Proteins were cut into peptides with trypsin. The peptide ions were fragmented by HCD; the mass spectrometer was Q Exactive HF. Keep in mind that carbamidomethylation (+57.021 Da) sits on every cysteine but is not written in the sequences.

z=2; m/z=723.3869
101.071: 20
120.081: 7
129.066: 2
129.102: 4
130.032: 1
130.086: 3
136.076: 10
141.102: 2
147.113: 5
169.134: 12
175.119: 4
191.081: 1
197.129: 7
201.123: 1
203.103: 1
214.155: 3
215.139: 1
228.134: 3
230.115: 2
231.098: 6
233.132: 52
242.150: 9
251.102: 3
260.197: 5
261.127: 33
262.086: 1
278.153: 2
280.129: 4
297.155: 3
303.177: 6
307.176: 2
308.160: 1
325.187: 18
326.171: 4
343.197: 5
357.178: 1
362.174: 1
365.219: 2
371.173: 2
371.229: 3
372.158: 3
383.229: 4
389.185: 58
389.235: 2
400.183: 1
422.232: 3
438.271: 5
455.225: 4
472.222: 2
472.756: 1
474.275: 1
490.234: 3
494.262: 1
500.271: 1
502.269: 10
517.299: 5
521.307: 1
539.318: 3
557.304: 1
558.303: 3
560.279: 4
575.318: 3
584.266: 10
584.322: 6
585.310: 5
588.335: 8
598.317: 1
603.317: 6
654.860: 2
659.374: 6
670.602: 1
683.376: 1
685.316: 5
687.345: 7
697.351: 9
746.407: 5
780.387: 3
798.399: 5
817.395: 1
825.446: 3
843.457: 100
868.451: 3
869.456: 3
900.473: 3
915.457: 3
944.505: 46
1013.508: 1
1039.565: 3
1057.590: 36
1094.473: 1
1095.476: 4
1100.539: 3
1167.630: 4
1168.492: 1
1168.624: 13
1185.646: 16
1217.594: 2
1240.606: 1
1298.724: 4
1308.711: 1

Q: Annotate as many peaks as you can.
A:
  147.11 y1
  260.20 y2
  389.24 y3
  517.30 y4
  588.34 y5
  659.37 y6
  746.41 y7
  843.46 y8
  422.23 y8^2+
  944.51 y9
  472.76 y9^2+
  1057.59 y10
  1185.65 y11
  1298.72 y12
  261.13 b2
  389.19 b3
  502.27 b4
  603.32 b5
  129.10 y1-H2O
  130.09 y1-NH3
  371.23 y3-H2O
  500.27 y4-NH3
  825.45 y8-H2O
  1167.63 y11-H2O
  1168.62 y11-NH3
  584.32 y11-H2O^2+
  197.13 b2-CH4SO
  325.19 b3-CH4SO
  371.17 b3-H2O
  372.16 b3-NH3
  438.27 b4-CH4SO
  539.32 b5-CH4SO
  585.31 b5-H2O
  233.13 a2
  474.28 a4
  214.16 int LQ-CO
  215.14 int LT
  230.12 int SAA
  242.15 int LQ
  343.20 int QLT
  357.18 int TPSA
  400.18 int AAQE
  455.23 int PSAAQ
  584.27 int PSAAQE
  101.07 Q immonium

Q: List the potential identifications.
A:
* M[Oxidation]LQLTPSAAQEIK (very high)